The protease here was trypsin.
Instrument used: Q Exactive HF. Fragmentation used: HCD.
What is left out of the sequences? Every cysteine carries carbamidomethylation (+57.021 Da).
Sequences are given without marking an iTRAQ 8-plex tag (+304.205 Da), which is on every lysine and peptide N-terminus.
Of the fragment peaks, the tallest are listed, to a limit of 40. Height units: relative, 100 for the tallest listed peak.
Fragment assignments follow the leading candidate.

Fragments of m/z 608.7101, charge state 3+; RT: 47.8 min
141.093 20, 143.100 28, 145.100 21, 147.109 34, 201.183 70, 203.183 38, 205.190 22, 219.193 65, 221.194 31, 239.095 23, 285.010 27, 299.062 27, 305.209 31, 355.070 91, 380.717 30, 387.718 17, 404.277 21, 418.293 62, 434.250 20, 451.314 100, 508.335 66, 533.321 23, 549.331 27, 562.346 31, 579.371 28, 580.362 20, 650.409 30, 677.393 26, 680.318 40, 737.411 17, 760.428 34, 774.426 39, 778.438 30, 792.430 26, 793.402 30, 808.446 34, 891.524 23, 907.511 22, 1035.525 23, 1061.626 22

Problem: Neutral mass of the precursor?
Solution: Neutral mass = 3 × (m/z − 1.00728) = 1823.108 Da.

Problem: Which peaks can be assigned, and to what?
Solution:
451.314	y1
579.371	y2
650.409	y3
418.293	b1
549.331	b2
677.393	b3
778.438	b4
891.524	b5
1061.626	b7
562.346	y2-17
760.428	b4-18
305.209	tag ion

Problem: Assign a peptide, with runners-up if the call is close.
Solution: {"LMQTLLGIAQK": "99%"}

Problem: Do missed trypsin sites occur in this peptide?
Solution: None were missed.

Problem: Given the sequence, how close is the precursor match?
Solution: We calculate m/z 608.7127, so the error is -4.3 ppm.